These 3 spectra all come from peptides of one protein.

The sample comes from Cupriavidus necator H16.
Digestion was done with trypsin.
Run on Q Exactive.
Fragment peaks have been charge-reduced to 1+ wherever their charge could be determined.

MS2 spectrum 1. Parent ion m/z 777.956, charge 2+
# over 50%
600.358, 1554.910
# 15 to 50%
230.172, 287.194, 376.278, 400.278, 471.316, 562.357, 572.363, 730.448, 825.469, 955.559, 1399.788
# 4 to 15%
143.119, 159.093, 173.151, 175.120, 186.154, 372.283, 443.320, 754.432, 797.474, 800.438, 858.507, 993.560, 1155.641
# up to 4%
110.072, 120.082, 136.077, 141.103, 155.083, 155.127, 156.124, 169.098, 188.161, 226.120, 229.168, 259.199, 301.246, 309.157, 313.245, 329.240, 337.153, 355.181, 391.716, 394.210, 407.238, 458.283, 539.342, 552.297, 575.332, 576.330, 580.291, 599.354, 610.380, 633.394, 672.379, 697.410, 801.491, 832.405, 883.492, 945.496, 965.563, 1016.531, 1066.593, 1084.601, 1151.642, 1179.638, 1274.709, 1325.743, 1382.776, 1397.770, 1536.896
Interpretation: [+229.1629]-GLAEPGAPAWK[+229.1629] (confidence 99%)
Peaks accounted for: 1554.910 is p | 600.358 is b4 | 955.559 is y7 | 230.172 is tag ion | 730.448 is y4 | 376.278 is y1 | 471.316 is b3 | 400.278 is b2 | 825.469 is b7 | 562.357 is y2 | 287.194 is b1 | 572.363 is a4 | 372.283 is a2 | 754.432 is b6 | 797.474 is a7 | 993.560 is b9 | 159.093 is Imm-W | 443.320 is a3 | 858.507 is y6 | 1155.641 is y9 | 226.120 is internal PGA | 259.199 is a1 | 1084.601 is y8 | 1179.638 is b10 | 169.098 is internal AP | 155.083 is internal PG | 633.394 is y3 | 394.210 is internal PGAPA | 697.410 is b5 | 1066.593 is y8-H2O | 801.491 is y5 | 580.291 is internal PGAPAW | 1151.642 is a10 | 965.563 is a9 | 141.103 is internal AP-CO

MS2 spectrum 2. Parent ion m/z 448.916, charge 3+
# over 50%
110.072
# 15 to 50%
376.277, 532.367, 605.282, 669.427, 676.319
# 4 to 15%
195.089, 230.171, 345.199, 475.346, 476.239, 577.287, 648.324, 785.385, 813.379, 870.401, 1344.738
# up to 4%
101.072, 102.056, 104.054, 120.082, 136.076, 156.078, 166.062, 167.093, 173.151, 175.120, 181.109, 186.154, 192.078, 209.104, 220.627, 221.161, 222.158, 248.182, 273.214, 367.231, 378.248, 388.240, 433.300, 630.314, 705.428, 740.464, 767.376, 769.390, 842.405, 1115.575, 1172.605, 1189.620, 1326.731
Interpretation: [+229.1629]-DMEAHGVK[+229.1629] (confidence 99%)
Peaks accounted for: 110.072 is Imm-H | 532.367 is y3 | 605.282 is b3 | 676.319 is b4 | 376.277 is y1 | 669.427 is y4 | 230.171 is tag ion | 475.346 is y2 | 577.287 is a3 | 345.199 is b1 | 476.239 is b2 | 870.401 is b6 | 648.324 is a4 | 813.379 is b5 | 785.385 is a5 | 1344.738 is p | 195.089 is internal HG | 209.104 is internal AH | 102.056 is Imm-E | 181.109 is internal AH-CO | 740.464 is y5 | 104.054 is Imm-M | 167.093 is internal HG-CO | 842.405 is a6

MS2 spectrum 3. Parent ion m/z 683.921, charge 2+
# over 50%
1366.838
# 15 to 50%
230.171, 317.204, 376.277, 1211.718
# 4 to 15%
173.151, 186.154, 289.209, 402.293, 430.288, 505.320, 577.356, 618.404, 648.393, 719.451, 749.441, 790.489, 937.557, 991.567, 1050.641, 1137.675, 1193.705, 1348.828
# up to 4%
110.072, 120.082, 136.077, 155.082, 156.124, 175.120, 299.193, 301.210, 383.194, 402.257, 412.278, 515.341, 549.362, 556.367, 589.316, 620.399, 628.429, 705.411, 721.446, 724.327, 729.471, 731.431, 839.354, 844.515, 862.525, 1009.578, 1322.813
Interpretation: [+229.1629]-SIFATLEK[+229.1629] (confidence 99%)
Peaks accounted for: 1366.838 is p | 230.171 is tag ion | 317.204 is b1 | 376.277 is y1 | 430.288 is b2 | 577.356 is b3 | 937.557 is y6 | 648.393 is b4 | 749.441 is b5 | 719.451 is y4 | 790.489 is y5 | 505.320 is y2 | 402.293 is a2 | 618.404 is y3 | 289.209 is a1 | 991.567 is b7 | 1050.641 is y7 | 120.082 is Imm-F | 862.525 is b6 | 549.362 is a3 | 844.515 is b6-H2O | 731.431 is b5-H2O | 620.399 is a4 | 412.278 is b2-H2O | 721.446 is a5

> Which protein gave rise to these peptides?
DctP family TRAP transporter solute-binding subunit (H16_A1328, Q0KC03).

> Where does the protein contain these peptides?
SIFATLEK (134-141), GLAEPGAPAWK (282-292), DMEAHGVK (293-300).

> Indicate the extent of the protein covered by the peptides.
Residues covered: 27; residues in the protein: 342; coverage: 8%.